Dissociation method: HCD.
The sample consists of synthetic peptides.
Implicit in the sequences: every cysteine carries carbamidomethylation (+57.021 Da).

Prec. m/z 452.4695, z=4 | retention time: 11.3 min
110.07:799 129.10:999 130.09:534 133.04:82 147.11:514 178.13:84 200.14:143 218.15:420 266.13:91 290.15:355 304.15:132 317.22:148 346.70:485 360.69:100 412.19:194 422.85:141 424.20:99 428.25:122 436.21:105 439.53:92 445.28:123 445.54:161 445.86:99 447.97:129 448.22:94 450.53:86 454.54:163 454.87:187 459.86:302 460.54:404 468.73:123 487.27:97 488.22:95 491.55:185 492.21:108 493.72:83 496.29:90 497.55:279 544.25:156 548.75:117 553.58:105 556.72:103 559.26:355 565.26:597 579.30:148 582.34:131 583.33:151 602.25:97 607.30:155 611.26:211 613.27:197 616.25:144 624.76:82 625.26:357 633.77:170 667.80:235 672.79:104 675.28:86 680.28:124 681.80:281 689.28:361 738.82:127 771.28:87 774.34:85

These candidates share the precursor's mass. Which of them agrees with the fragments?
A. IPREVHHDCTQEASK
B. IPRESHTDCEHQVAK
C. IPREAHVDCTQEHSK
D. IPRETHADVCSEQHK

B, namely IPRESHTDCEHQVAK.

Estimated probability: 99%
Fragment matches: 147.11 (y1), 218.15 (y2), 317.22 (y3), 445.28 (y4), 582.34 (y5), 436.21 (y7 2+), 493.72 (y8 2+), 544.25 (y9 2+), 565.26 (y14 3+), 424.20 (y14 4+), 496.29 (b4), 583.33 (b5), 360.69 (b6 2+), 468.73 (b8 2+), 548.75 (b9 2+), 613.27 (b10 2+), 681.80 (b11 2+), 454.87 (b11 3+), 497.55 (b12 3+), 129.10 (y1-H2O), 130.09 (y1-NH3), 200.14 (y2-H2O), 428.25 (y4-NH3), 672.79 (b11-H2O 2+), 447.97 (p-H2O 4+), 266.13 (int(HQ)), 110.07 (immonium H), 133.04 (immonium C(cam)), 448.22 (p-H2O 4+ iso1)